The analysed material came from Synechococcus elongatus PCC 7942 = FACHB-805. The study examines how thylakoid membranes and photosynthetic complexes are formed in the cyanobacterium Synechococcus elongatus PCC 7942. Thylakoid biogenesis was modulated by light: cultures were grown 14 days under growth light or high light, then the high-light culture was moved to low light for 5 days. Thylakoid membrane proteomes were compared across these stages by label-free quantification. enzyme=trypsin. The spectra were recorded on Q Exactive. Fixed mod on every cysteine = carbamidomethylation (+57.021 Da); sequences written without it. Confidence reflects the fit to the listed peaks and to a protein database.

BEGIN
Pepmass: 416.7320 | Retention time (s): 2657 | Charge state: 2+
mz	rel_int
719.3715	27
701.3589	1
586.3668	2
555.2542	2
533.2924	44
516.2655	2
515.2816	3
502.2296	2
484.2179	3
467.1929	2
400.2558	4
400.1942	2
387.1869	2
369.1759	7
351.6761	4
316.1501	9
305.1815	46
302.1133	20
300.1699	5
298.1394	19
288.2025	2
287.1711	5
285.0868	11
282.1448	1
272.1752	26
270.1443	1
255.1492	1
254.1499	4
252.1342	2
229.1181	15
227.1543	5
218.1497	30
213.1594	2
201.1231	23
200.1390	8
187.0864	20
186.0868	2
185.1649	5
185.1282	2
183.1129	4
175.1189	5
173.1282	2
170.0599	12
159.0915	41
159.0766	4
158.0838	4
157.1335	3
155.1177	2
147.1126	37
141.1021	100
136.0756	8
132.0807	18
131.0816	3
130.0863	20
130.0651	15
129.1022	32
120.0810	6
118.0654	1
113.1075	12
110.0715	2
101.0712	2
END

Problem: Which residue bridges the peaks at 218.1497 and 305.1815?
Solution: Observed 87.0318, residue mass 87.0320, matched to serine (S).

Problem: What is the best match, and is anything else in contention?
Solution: LWDLSAK, probability 98%

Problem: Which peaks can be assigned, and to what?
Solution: y1 (147.1126), y2 (218.1497), y3 (305.1815), y5 (533.2924), y6 (719.3715), b2 (300.1699), y1-18 (129.1022), y1-17 (130.0863), y2-18 (200.1390), y2-17 (201.1231), y3-18 (287.1711), y4-18 (400.2558), y5-18 (515.2816), y5-17 (516.2655), y6-18 (701.3589), y6-17(2+) (351.6761), a2 (272.1752), int(SA-28) (131.0816), int(SA) (159.0766), int(DL) (229.1181), int(DLS-18) (298.1394), int(WD) (302.1133), int(DLS) (316.1501), int(DLSA) (387.1869), int(WDLS) (502.2296), imm. W (159.0915)

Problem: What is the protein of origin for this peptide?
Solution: Protochlorophyllide reductase (SEA0022, Q935X4), residues 311 to 317; the same sequence is also encoded elsewhere (other genes: 1).

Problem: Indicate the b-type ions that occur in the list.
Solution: b2.